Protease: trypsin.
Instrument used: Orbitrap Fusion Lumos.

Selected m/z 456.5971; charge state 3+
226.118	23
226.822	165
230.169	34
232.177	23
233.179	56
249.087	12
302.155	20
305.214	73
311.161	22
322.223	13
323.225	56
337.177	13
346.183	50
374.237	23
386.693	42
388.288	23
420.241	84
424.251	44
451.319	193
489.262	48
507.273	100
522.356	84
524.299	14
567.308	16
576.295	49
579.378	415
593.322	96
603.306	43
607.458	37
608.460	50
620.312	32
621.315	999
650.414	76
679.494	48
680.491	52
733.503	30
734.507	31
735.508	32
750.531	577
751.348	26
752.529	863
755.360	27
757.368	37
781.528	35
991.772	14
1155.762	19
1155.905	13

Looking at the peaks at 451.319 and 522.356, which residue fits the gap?
Here the gap is 71.037, a match for alanine (A) with its residue mass of 71.037.

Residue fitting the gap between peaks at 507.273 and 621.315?
Peak-to-peak difference 114.042; matches asparagine (N), residue mass 114.043.

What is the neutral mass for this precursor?
In daltons, 1366.769, from (m/z − 1.00728) × 3.

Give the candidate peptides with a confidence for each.
(+304.21)-DSNPAGAK(+304.21)
Certainty: high

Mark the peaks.
226.12 is internal PAG, 305.21 is whole tag, 374.24 is y5^2, 420.24 is b1, 451.32 is y1, 489.26 is b2-H2O, 507.27 is b2, 522.36 is y2, 579.38 is y3, 593.32 is a3, 603.31 is b3-H2O, 621.32 is b3, 650.41 is y4

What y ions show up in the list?
y1, y2, y3, y4 and y5.

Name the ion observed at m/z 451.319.
m/z 451.319 corresponds to y1, i.e. the last residue (K), charge 1+.

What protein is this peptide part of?
Cytochrome-c oxidase fixP chain (fixP, Q6MK03), residues 170 to 177.